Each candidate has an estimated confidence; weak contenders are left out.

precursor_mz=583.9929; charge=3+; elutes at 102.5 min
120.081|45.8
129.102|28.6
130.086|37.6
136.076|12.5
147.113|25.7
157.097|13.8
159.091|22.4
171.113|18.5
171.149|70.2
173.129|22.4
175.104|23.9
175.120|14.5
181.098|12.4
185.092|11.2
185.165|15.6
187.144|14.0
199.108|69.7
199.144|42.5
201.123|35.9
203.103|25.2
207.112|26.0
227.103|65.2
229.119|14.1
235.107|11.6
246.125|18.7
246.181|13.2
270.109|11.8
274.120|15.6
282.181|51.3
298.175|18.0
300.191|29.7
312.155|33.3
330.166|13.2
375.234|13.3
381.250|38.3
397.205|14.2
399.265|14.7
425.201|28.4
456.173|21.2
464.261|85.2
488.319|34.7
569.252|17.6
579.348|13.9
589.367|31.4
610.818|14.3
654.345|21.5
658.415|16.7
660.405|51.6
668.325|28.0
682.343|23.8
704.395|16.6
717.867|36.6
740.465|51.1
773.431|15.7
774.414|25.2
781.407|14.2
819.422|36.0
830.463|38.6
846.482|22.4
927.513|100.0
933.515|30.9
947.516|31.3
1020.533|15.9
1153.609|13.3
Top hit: VVTVPTPEPGDGELLVK - almost certain, 99%
Mods: none
Calculated mass: 1748.9560 Da
Mass error: +0.5 ppm
Cleavages seen: 8 of 16
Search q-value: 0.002
Protein match: 15-oxoprostaglandin 13-reductase (DPMN_053665, A0A9D4HP17)
Residues: 27-43
Stretches of unproven order: V4-T6, P7-E8, G10-D11, G12-L15
Annotated peaks: 927.513 y9, 464.261 y9^2, 171.149 a2, 282.181 b3-H2O, 199.144 b2, 830.463 y8, 381.250 b4-H2O, 130.086 y1-NH3, 300.191 b3, 129.102 y1-H2O, 425.201 internal PTPE, 147.113 y1, 456.173 internal PGDGE, 298.175 internal TVP, 569.252 internal PGDGEL, 658.415 y6, 579.348 b6-H2O, 1153.609 y11, 246.181 y2, 270.109 internal PGD

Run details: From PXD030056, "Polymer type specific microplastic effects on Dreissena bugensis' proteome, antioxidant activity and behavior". This one is from Dreissena rostriformis bugensis. Sample conditions: material: digestive gland. Peptides were generated by digestion with trypsin. Tandem mass spectra were obtained on Q Exactive HF-X.